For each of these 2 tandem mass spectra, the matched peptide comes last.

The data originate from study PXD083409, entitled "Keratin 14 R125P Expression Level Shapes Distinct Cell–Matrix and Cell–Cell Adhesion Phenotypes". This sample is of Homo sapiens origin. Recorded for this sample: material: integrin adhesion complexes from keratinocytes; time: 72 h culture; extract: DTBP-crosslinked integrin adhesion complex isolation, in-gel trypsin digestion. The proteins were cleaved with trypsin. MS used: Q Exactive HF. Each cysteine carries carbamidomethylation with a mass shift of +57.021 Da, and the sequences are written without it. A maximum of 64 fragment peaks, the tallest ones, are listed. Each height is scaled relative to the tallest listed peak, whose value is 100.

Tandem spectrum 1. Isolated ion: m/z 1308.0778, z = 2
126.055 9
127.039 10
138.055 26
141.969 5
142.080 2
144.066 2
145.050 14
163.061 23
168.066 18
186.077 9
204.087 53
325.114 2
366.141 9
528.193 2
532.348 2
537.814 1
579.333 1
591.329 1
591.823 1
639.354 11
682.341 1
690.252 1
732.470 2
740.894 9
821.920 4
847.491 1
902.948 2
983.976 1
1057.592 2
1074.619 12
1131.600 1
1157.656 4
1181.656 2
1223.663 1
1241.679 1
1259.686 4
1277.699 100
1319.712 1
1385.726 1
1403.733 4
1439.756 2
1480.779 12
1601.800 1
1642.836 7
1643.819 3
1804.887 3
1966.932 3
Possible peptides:
#1 LN(HexNAc2Hex7)DTVGVTKK	probable
Elemental formula: C104H179N15O61; Mass error: +1.7 ppm; Cleavages seen: 3 of 9
Peaks accounted for: 138.055 is oxonium HexNAc fragment; 144.066 is oxonium HexNAc fragment; 168.066 is oxonium HexNAc-2H2O; 186.077 is oxonium HexNAc-H2O; 204.087 is oxonium HexNAc; 366.141 is oxonium HexHexNAc; 528.193 is oxonium Hex2HexNAc; 532.348 is y(5); 537.814 is Y0++; 639.354 is Y1++; 682.341 is b(7)-NH3; 732.470 is y(7); 740.894 is Y2++; 821.920 is Y3++; 847.491 is y(8); 902.948 is Y4++; 983.976 is Y5++; 1074.619 is Y0; 1277.699 is Y1; 1480.779 is Y2; 1642.836 is Y3; 1804.887 is Y4; 1966.932 is Y5

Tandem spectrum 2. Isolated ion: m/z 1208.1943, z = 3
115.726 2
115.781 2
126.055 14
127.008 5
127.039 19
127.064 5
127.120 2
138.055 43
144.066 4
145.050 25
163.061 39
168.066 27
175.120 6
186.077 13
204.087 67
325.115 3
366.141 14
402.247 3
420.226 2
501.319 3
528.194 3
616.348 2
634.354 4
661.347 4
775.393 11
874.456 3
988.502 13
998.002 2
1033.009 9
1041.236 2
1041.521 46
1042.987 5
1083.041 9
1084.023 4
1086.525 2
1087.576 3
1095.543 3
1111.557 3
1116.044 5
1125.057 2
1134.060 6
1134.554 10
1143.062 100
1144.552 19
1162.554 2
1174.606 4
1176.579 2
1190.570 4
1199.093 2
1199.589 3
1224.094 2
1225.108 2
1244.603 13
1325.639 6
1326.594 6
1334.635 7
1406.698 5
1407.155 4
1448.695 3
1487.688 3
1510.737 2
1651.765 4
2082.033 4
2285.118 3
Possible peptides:
#1 KYQTLN(HexNAc2Hex7)CSVNVNCVNIR	probable
Elemental formula: C144H240N30O73S2; Mass error: +4.9 ppm; Cleavages seen: 12 of 16
Peaks accounted for: 138.055 is oxonium HexNAc fragment; 144.066 is oxonium HexNAc fragment; 168.066 is oxonium HexNAc-2H2O; 175.120 is y(1); 186.077 is oxonium HexNAc-H2O; 204.087 is oxonium HexNAc; 366.141 is oxonium HexHexNAc; 402.247 is y(3); 420.226 is b(3); 501.319 is y(4); 528.194 is oxonium Hex2HexNAc; 616.348 is b(5)-H2O; 634.354 is b(5); 661.347 is y(5); 775.393 is y(6); 874.456 is y(7); 988.502 is y(8); 1041.521 is Y0++; 1087.576 is y(9); 1143.062 is Y1++; 1174.606 is y(10); 1190.570 is b(10)-H2O; 1244.603 is Y2++; 1325.639 is Y3++; 1334.635 is y(11); 1448.695 is y(12); 1487.688 is Y5++; 2082.033 is Y0; 2285.118 is Y1